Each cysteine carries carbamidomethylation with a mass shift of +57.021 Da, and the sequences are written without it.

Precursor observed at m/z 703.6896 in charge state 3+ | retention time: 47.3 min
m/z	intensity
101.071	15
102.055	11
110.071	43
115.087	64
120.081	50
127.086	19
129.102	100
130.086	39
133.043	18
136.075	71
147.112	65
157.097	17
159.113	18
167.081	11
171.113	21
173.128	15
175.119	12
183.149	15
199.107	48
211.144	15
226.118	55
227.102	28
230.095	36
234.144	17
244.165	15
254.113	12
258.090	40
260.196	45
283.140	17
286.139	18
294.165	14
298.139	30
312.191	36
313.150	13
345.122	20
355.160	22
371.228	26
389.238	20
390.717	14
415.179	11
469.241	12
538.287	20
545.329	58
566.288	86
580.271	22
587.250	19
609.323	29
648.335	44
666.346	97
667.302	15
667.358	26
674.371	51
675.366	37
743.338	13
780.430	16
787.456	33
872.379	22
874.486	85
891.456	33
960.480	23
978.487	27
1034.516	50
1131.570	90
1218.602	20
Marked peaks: 147.112 is y1, 260.196 is y2, 389.238 is y3, 545.329 is y5, 674.371 is y6, 787.456 is y7, 874.486 is y8, 1034.516 is y9, 1131.570 is y10, 566.288 is y10(2+), 1218.602 is y11, 199.107 is b2, 312.191 is b3, 538.287 is b5, 609.323 is b6, 666.346 is b7, 891.456 is b9, 978.487 is b10, 129.102 is y1-H2O, 130.086 is y1-NH3, 371.228 is y3-H2O, 648.335 is b7-H2O, 960.480 is b10-H2O, 171.113 is a2, 157.097 is internal GV, 183.149 is internal PL-CO, 211.144 is internal PL, 226.118 is internal PQ, 227.102 is internal PE, 230.095 is internal PC-CO, 258.090 is internal PC, 283.140 is internal GPQ, 286.139 is internal EGV, 298.139 is internal PEA, 313.150 is internal PQS, 345.122 is internal SPC, 355.160 is internal PEAG, 415.179 is internal EGVE, 580.271 is internal PEAGPQ, 587.250 is internal PCSLE, 101.071 is imm. Q, 102.055 is imm. E, 133.043 is imm. C(cam)
Peptide matches: {"TPLPEAGPQSPCSLEGVEIK": "confident"}
PTMs: only the fixed ones
Monoisotopic mass: 2108.0460 Da
Precursor error: +0.5 ppm
Matched intensity: 75%
Backbone bonds with an ion: 15 of 19
Neutral mass: 2108.047 Da

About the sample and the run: Protease for the digest: trypsin. Spectra from Q Exactive HF-X.